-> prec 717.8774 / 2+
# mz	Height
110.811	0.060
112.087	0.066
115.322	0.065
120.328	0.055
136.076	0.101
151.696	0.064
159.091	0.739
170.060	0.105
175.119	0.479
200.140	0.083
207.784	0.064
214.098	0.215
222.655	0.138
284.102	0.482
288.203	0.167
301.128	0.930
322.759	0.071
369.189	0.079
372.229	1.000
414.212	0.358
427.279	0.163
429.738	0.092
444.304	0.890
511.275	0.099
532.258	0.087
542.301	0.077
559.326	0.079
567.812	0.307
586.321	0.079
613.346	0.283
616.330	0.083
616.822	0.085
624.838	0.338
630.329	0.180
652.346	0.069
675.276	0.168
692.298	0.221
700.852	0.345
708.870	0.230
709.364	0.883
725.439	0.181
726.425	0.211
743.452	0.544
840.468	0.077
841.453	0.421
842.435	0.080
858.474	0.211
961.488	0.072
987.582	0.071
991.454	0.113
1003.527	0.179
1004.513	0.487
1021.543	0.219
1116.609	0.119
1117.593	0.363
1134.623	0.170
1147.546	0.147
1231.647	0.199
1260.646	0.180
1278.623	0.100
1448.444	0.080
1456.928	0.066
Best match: WNLYDLADRIR 0.99
Chemical formula: C65H99N19O18; Mass error: -0.9 ppm; Explained intensity: 84%; Bond coverage: 9 of 10; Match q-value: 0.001; Taxon: Eubacterium maltosivorans; Neutral mass: 1433.740 Da; Order not fixed by the main ion series: L6-A7
Assigned peaks:
372.229 → y6^2
301.128 → b2
444.304 → y3
709.364 → p-NH3^2
159.091 → imm. W
743.452 → y6
1004.513 → y8-NH3
284.102 → b2-NH3
175.119 → y1
841.453 → y7-NH3
1117.593 → y9-NH3
414.212 → b3
624.838 → y10^2
567.812 → y9^2
613.346 → y5-NH3
708.870 → p-H2O^2
692.298 → b5
1021.543 → y8
858.474 → y7
726.425 → y6-NH3
1231.647 → y10-NH3
725.439 → y6-H2O
1260.646 → b10
1003.527 → y8-H2O
1134.623 → y9
675.276 → b5-NH3
288.203 → y2
427.279 → y3-NH3
1147.546 → b9
1116.609 → y9-H2O
991.454 → b8
136.076 → imm. Y
511.275 → y8^2
429.738 → y7^2
616.330 → y10-NH3^2
559.326 → y4
542.301 → y4-NH3
840.468 → y7-H2O
112.087 → imm. R-NH3

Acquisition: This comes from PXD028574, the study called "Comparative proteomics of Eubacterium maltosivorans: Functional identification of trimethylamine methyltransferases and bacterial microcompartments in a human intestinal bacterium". Species sampled: Eubacterium maltosivorans. Recorded for this sample: material: cells; medium: basal medium with 2.5 g/L peptone and 2.5 g/L yeast extract; treatment: carnitine; dose: 20 mM; time: late exponential phase. The proteins were cleaved with trypsin. The peptide ions were fragmented by HCD; the mass spectrometer was Orbitrap Exploris 480.